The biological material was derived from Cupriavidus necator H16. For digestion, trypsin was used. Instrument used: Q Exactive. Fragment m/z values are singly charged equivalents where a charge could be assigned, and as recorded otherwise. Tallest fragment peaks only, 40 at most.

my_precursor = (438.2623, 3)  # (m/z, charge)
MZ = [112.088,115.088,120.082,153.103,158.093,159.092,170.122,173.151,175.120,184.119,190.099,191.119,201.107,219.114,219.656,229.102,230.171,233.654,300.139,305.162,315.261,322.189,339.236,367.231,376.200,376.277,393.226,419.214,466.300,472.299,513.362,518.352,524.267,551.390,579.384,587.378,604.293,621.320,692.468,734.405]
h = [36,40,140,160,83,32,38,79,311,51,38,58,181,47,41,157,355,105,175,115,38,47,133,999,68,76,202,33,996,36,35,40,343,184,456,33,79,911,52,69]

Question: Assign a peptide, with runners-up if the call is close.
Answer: [TMT6plex]-HVLLPMAFR
Posterior probability: 0.99
Alternatives: nothing close

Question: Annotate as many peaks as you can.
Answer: 175.120 is y(1) | 322.189 is y(2) | 393.226 is y(3) | 524.267 is y(4) | 621.320 is y(5) | 734.405 is y(6) | 367.231 is b(1) | 184.119 is b(1)++ | 466.300 is b(2) | 233.654 is b(2)++ | 579.384 is b(3) | 692.468 is b(4) | 158.093 is y(1)-NH3 | 305.162 is y(2)-NH3 | 376.200 is y(3)-NH3 | 604.293 is y(5)-NH3 | 339.236 is a(1) | 551.390 is a(3) | 191.119 is int. AF-CO | 201.107 is int. PM-CO | 219.114 is int. AF | 229.102 is int. PM | 300.139 is int. PMA | 112.088 is imm(R-NH3) | 120.082 is imm(F) | 230.171 is cleaved tag

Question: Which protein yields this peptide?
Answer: ABC-type transporter, permease component: PAAT family (H16_A0473, Q0KEE8), residues 154 to 162.

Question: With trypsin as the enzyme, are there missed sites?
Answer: The peptide contains none.

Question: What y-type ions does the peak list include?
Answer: y1, y2, y3, y4, y5 and y6.

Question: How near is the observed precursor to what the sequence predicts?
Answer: From the calculated m/z, 438.2636, an error of -2.9 ppm follows.